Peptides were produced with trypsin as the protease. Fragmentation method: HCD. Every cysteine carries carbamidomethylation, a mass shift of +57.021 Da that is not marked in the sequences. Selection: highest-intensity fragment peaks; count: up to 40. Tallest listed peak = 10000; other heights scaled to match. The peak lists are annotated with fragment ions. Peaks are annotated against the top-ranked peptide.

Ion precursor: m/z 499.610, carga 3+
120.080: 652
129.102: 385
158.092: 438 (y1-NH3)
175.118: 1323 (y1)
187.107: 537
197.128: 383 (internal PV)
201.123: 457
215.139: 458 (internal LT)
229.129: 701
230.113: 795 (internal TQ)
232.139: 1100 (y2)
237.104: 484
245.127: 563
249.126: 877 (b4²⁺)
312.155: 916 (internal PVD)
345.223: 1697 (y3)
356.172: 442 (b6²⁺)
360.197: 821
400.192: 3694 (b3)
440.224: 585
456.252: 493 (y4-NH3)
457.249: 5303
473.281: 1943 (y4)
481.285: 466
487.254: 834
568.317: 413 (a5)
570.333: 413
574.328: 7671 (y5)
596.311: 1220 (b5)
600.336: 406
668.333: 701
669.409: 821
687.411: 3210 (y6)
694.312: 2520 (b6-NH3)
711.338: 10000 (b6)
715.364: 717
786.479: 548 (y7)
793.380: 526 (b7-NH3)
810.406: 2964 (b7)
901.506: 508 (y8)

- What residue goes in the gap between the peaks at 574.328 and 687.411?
  Gap 113.083: leucine or isoleucine (L/I), residue mass 113.084.

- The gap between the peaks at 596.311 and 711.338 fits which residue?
  The difference is 115.027, which corresponds to aspartate (D), residue mass 115.027.

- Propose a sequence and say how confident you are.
  (carb)-REAPVDVLTQIGR - 0.99
Likely co-fragmented peptide: PFLELDTNLPANR [z=3] - 245.127: b2 | 360.197: y3 | 457.249: y4 | 487.254: b4 | 570.333: y5 | 600.336: b5 | 715.364: b6